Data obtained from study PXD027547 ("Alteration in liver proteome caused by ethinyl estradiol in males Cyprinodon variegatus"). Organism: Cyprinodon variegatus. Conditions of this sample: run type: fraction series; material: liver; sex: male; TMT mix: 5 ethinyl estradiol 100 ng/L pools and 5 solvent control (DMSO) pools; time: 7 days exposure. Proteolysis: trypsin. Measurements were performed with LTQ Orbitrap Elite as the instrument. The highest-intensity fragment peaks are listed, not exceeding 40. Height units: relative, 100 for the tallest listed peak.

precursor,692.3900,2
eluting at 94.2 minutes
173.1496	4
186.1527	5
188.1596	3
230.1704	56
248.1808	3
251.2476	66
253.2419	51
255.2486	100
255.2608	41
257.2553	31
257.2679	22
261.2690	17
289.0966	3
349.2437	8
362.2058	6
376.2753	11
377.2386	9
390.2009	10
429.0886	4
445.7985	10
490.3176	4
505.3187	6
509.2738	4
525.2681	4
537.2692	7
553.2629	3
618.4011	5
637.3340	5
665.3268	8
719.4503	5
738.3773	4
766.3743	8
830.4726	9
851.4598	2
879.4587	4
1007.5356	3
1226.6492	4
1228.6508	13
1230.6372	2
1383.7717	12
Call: [TMT6plex]-FC[Carbamidomethyl]QTLEK[TMT6plex]
Posterior probability: 0.99
Molecular formula: C56[13C]8H104N12[15N]2O17S; Monoisotopic mass: 1382.7634 Da; Share of listed intensity explained: 28%; Protein match: Isocitrate dehydrogenase [NADP] (A0A3Q2DA04); Measured neutral mass: 1382.765 Da; Residues the ladder does not order: none
Fragment ions:
173.1496	4 ?
186.1527	5 ?
188.1596	3 ?
230.1704	56 intact tag
248.1808	3 ?
251.2476	66 ?
253.2419	51 ?
255.2486	100 ?
255.2608	41 ?
257.2553	31 ?
257.2679	22 ?
261.2690	17 ?
289.0966	3 ?
349.2437	8 a1
362.2058	6 ?
376.2753	11 y1
377.2386	9 b1
390.2009	10 ?
429.0886	4 ?
445.7985	10 ?
490.3176	4 ?
505.3187	6 y2
509.2738	4 a2
525.2681	4 ?
537.2692	7 b2
553.2629	3 ?
618.4011	5 y3
637.3340	5 a3
665.3268	8 b3
719.4503	5 y4
738.3773	4 a4
766.3743	8 b4
830.4726	9 ?
851.4598	2 a5
879.4587	4 b5
1007.5356	3 y6
1226.6492	4 ?
1228.6508	13 ?
1230.6372	2 ?
1383.7717	12 parent